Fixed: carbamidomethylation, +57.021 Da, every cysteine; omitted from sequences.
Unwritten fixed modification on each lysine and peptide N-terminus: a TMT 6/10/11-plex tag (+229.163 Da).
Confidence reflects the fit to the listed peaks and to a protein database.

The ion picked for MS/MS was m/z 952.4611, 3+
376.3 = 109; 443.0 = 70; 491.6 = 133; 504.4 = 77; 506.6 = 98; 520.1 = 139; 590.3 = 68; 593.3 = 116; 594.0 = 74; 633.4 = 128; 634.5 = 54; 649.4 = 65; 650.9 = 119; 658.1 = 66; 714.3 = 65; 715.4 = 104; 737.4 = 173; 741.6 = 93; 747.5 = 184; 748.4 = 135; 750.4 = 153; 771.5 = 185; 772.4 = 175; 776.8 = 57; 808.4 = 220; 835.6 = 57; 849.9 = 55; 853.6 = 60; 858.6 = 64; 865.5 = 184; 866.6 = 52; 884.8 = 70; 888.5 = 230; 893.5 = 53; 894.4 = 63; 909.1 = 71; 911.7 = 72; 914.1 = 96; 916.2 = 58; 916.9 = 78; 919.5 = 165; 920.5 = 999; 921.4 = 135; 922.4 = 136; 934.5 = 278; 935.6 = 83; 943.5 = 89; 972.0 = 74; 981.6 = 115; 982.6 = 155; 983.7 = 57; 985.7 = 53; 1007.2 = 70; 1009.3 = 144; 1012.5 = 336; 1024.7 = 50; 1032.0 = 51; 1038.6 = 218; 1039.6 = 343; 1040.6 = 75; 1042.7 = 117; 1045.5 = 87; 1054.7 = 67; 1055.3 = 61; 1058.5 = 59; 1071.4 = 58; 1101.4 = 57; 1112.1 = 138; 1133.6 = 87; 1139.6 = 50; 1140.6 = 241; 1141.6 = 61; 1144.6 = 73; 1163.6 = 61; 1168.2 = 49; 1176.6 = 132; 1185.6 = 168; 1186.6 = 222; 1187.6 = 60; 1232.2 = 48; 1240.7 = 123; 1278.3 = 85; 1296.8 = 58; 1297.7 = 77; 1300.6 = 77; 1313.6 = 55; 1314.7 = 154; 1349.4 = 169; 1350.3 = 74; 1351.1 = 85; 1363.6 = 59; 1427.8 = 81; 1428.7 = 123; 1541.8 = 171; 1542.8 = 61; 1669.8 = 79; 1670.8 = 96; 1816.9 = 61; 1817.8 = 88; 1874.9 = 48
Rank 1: ACEFAGFQCQIQFGPHN(deam)EQK, probability 70%; else ACEFAGFQCQIQ(deam)FGPHNEQK, probability 25%
Protein: Talin-1 (TLN1, Q9Y490)
Protein positions: 235-254
Ion assignments (first sequence): y1 376.3, y2 504.4, y3 633.4, y4 748.4, y6 982.6, y7 1039.6, y8 1186.6, y8²⁺ 594.0, y9 1314.7, y10 1427.8, y12²⁺ 858.6, y13²⁺ 922.4, y15²⁺ 1024.7, y17²⁺ 1133.6, y19²⁺ 1278.3, b3 590.3, b4 737.4, b5 808.4, b6 865.5, b7 1012.5, b8 1140.6, b9 1300.6, b9²⁺ 650.9, b10 1428.7, b11 1541.8, b11²⁺ 771.5, b12 1669.8, b12²⁺ 835.6, b13 1816.9, b13²⁺ 909.1, b16²⁺ 1054.7, b17²⁺ 1112.1, b18²⁺ 1176.6, b19²⁺ 1240.7, y9-NH3 1297.7, b16-H2O²⁺ 1045.5, y3 iso1 634.5, b6 iso1 866.6, y6 iso1 983.7, y7 iso1 1040.6, b8 iso1 1141.6, y8 iso1 1187.6, b11 iso1 1542.8, b12 iso1 1670.8

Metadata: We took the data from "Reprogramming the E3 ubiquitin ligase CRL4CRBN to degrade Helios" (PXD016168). The material is from Homo sapiens. Sample conditions: run type: fraction series; strain: Jurkat; material: cells; health: T-cell acute lymphoblastic leukemia cell line; time: 4 hours; tmt channels: vehicle (DMSO) x3, ALV1 1 µM, ALV2 1 µM; fraction: 15. Enzyme used for proteolysis: trypsin. Recorded with CID fragmentation (instrument: Orbitrap Fusion Lumos). Fragment m/z values are accurate only to about 0.5.